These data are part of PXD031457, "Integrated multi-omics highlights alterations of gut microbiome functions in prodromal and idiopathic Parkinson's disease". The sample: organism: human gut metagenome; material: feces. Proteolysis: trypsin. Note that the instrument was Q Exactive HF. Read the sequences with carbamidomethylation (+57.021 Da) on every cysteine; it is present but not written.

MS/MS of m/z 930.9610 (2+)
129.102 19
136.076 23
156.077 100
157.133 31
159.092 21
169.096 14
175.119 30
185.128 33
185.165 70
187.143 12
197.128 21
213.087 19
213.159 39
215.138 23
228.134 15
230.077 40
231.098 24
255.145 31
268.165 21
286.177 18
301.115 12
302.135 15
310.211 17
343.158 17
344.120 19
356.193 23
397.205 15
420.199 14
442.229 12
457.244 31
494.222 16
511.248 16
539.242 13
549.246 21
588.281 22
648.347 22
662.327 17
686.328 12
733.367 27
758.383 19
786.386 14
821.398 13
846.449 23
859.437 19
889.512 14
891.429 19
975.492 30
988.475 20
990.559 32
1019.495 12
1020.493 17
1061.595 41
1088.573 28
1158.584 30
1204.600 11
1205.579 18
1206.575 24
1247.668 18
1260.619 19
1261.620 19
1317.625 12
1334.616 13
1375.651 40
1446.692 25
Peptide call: VLNDNFGIETGLMTTVH
Confidence in the match: 99%
Modified residues: none | Elemental formula: C81H129N21O27S | Precursor mass error: -0.7 ppm | Intensity explained: 32% | Backbone bonds with an ion: 11 of 16 | Observed mass: 1859.907 Da
Fragment annotation:
129.102 19 unassigned
136.076 23 unassigned
156.077 100 y1
157.133 31 unassigned
159.092 21 unassigned
169.096 14 unassigned
175.119 30 unassigned
185.128 33 unassigned
185.165 70 a2
187.143 12 unassigned
197.128 21 unassigned
213.087 19 unassigned
213.159 39 b2
215.138 23 unassigned
228.134 15 unassigned
230.077 40 unassigned
231.098 24 unassigned
255.145 31 y2
268.165 21 unassigned
286.177 18 unassigned
301.115 12 unassigned
302.135 15 unassigned
310.211 17 unassigned
343.158 17 int LND
344.120 19 int NDN
356.193 23 y3
397.205 15 unassigned
420.199 14 unassigned
442.229 12 b4
457.244 31 y4
494.222 16 unassigned
511.248 16 unassigned
539.242 13 b5-17
549.246 21 unassigned
588.281 22 y5
648.347 22 unassigned
662.327 17 unassigned
686.328 12 unassigned
733.367 27 unassigned
758.383 19 y7
786.386 14 unassigned
821.398 13 unassigned
846.449 23 unassigned
859.437 19 y8
889.512 14 unassigned
891.429 19 unassigned
975.492 30 unassigned
988.475 20 y9
990.559 32 unassigned
1019.495 12 unassigned
1020.493 17 unassigned
1061.595 41 unassigned
1088.573 28 unassigned
1158.584 30 y11
1204.600 11 unassigned
1205.579 18 unassigned
1206.575 24 unassigned
1247.668 18 unassigned
1260.619 19 unassigned
1261.620 19 unassigned
1317.625 12 unassigned
1334.616 13 unassigned
1375.651 40 unassigned
1446.692 25 unassigned